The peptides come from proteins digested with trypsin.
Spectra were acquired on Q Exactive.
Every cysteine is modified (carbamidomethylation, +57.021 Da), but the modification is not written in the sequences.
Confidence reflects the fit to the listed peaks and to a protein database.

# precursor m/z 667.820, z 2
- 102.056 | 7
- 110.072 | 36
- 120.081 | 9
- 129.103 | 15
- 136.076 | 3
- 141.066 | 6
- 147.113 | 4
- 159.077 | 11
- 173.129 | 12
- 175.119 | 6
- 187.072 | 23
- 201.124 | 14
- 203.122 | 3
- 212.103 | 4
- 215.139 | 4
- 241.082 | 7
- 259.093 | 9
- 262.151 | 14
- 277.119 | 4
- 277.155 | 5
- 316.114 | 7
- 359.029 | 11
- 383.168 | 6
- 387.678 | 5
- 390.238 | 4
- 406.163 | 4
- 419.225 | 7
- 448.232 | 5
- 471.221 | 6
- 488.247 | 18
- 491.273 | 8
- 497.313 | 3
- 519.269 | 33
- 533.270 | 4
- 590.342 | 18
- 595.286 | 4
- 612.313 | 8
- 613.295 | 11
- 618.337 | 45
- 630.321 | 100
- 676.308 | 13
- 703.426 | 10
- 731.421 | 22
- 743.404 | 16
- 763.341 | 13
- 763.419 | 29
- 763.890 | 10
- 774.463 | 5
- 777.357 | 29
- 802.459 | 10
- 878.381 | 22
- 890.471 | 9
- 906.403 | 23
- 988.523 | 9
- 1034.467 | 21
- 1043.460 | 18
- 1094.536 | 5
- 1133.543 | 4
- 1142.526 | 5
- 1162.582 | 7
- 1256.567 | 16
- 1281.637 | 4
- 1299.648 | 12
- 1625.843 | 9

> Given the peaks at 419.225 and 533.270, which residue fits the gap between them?
That is a gap of 114.045, so it matches asparagine (N) (residue mass 114.043).

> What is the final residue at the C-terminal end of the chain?
Lysine [K].

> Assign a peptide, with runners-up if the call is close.
GEEEFIPNGNTK
Match confidence: strong

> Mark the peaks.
[(630.321, "y6"), (187.072, "b2"), (743.404, "y7"), (129.103, "y1-H2O"), (613.295, "y6-NH3"), (159.077, "a2"), (120.081, "F immonium"), (890.471, "y8"), (612.313, "y6-H2O"), (102.056, "E immonium"), (419.225, "y4"), (316.114, "b3"), (383.168, "PNGN internal"), (533.270, "y5"), (147.113, "y1"), (406.163, "EEF internal")]
Another precursor seems to contribute: RYQAVIAADSSHINVHETGMPESR (4+, m/z 667.83): y1 175.119, y2 262.151, b3 448.232, y4 488.247, b4 519.269, b5 618.337, y6 676.308, b6 731.421, y7 777.357, b7 802.459, y8 906.403, b9 988.523, y9 1043.460, y10 1142.526, b11 1162.582, y11 1256.567, b12 1299.648, b15 1625.843